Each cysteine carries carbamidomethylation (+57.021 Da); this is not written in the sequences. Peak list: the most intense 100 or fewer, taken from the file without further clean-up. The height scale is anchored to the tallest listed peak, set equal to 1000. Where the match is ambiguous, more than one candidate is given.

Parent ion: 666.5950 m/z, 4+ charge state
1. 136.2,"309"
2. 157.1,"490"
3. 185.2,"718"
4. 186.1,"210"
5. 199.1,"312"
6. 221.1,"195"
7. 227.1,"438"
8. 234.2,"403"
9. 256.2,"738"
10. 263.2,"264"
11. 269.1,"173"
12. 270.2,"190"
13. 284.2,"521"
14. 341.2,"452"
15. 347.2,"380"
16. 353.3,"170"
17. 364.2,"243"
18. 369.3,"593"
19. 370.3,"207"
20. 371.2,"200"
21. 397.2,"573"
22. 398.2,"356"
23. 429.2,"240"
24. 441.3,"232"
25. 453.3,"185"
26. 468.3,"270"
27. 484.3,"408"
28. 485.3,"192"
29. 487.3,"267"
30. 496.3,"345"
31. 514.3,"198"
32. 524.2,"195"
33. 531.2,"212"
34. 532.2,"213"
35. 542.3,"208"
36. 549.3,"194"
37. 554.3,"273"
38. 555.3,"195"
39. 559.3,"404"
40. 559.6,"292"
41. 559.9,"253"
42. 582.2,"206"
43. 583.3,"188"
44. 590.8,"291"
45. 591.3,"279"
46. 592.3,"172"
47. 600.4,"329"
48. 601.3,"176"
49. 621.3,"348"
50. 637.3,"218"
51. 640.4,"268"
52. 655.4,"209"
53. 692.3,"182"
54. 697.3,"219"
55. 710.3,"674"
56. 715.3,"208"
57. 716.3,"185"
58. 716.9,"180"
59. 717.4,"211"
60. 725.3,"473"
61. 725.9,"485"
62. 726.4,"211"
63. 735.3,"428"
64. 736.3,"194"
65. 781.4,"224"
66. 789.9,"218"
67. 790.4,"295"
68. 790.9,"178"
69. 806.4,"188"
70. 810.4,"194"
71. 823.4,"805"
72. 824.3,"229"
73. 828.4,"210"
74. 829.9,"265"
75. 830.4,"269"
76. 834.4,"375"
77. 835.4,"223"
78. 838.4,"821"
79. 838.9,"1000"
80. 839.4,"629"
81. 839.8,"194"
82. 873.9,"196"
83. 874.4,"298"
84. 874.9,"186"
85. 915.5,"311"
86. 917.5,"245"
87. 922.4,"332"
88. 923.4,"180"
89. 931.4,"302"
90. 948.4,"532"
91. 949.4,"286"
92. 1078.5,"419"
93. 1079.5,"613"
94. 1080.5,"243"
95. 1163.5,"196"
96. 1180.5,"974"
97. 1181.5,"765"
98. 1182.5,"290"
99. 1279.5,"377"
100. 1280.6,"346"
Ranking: {"IAAIGQTFDAPEGLVTMNVNHHISK": "99%"}
Chemical formula: C117H187N33O36S
Calculated mass: 2662.3537 Da
Precursor error: -1.1 ppm
Share of listed intensity explained: 44%
Peak identities: 234.2 is y2, 347.2 is y3, 484.3 is y4, 621.3 is y5, 735.3 is y6, 834.4 is y7, 948.4 is y8, 1079.5 is y9, 1180.5 is y10, 590.8 is y10^2, 1279.5 is y11, 640.4 is y11^2, 725.9 is y13^2, 790.4 is y14^2, 838.9 is y15^2, 559.3 is y15^3, 874.4 is y16^2, 931.4 is y17^2, 185.2 is b2, 256.2 is b3, 369.3 is b4, 554.3 is b6, 655.4 is b7, 917.5 is b9, 915.5 is b18^2, 717.4 is y6-H2O, 637.3 is b7-H2O, 157.1 is a2, 370.3 is b4 isotope, 736.3 is y6 isotope, 835.4 is y7 isotope, 949.4 is y8 isotope, 1080.5 is y9 isotope, 1181.5 is y10 isotope, 1280.6 is y11 isotope

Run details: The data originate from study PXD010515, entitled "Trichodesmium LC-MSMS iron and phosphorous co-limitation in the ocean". The biological source of the sample is Trichodesmium erythraeum IMS101. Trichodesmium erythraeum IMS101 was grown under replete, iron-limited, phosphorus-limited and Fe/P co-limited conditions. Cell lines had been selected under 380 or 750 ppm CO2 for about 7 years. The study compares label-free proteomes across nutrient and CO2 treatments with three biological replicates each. Enzyme used for proteolysis: trypsin. Recorded on Orbitrap Fusion. Expect fragment mass errors of up to 0.5 m/z.